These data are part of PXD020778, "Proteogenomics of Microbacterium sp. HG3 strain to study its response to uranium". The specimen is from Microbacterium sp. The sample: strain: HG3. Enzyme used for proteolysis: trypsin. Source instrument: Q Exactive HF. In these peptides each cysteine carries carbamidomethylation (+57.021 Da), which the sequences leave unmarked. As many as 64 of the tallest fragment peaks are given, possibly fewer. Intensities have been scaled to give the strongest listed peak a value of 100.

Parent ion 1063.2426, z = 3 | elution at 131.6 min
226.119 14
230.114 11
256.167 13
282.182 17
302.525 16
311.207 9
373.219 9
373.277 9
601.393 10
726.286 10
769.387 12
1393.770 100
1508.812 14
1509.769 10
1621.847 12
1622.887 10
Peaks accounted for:
- y3 +LLK, 373.28
- y5 +LD, 601.39
- y12, 1393.77
- y13 +D, 1508.81
- b3 +ALA, 256.17
- int(PQ), 226.12
- int(QT), 230.11
- int(PAI), 282.18
Peptide: ALATGPAILLADEATSALDPQTTHEVLDLLK
Probability: 0.60
Other candidates: another sequence or form (confidence 0.40)
Precursor neutral mass: 3186.706 Da